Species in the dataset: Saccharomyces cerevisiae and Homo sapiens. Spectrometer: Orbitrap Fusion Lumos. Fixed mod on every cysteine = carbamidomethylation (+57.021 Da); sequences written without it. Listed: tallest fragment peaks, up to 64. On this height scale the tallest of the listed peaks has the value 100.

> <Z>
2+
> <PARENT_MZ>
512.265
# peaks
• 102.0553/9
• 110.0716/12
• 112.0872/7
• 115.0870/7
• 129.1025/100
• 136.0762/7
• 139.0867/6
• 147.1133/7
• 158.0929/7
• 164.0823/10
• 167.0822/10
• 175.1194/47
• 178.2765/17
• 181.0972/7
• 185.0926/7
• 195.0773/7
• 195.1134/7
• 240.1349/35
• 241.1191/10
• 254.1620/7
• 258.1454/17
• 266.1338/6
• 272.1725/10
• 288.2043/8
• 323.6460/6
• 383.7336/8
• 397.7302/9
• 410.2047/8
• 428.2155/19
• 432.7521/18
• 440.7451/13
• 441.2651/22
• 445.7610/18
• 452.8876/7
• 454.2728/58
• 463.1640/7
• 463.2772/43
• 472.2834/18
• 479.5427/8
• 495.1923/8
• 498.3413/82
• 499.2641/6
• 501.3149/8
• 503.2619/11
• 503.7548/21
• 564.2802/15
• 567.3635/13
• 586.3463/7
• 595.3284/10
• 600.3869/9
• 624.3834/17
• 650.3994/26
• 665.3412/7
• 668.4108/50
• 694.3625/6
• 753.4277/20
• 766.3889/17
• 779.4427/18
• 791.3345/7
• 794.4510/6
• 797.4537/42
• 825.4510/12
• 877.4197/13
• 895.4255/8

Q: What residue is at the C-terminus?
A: Arginine [R].

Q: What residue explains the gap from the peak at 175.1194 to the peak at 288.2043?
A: A residue mass of 113.0841, that of leucine or isoleucine (L/I), matches the observed gap of 113.0849.

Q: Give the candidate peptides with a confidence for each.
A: KETS(ph)PLLR (0.99)

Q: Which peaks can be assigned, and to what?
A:
102.0553 → immonium E
112.0872 → immonium R-NH3
158.0929 → y1-NH3
175.1194 → y1
240.1349 → b2-H2O
241.1191 → b2-NH3
258.1454 → b2
288.2043 → y2
428.2155 → b4-H3PO4
463.2772 → parent-H3PO4(2+)
498.3413 → y4
503.2619 → parent-H2O(2+)
503.7548 → parent-NH3(2+)
567.3635 → y5-H3PO4
665.3412 → y5
668.4108 → y6-H3PO4
766.3889 → y6
797.4537 → y7-H3PO4
877.4197 → y7-H2O
895.4255 → y7

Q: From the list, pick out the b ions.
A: b2.

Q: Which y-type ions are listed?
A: y1, y2, y4, y5, y6 and y7.